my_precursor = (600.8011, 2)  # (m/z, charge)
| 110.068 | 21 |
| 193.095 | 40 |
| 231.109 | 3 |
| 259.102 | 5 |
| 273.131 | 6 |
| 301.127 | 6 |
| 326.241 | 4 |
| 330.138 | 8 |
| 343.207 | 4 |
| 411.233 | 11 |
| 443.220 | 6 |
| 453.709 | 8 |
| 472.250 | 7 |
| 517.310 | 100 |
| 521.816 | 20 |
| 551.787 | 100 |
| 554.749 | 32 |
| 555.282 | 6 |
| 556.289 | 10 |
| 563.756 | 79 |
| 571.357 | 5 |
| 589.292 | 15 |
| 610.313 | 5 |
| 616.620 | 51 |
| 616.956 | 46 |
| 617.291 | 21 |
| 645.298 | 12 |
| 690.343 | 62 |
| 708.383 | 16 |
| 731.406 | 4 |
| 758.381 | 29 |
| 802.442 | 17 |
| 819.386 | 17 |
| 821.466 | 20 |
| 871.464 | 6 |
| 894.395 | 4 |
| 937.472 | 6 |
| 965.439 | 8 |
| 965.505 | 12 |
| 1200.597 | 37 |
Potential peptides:
1. SGNAIISGNPDR (strong, 90%)
Modified residues: none
Calculated mass: 1199.5895 Da
Explained intensity: 12%
Precursor neutral mass: 1199.588 Da
Ion assignments: 231.109 = a3, 259.102 = b3, 330.138 = b4, 443.220 = b5, 645.298 = y6, 758.381 = y7, 871.464 = y8, 1200.597 = parent

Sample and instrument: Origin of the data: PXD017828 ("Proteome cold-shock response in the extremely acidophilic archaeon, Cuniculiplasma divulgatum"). Sample organism: Cuniculiplasma divulgatum. Proteins were digested with trypsin.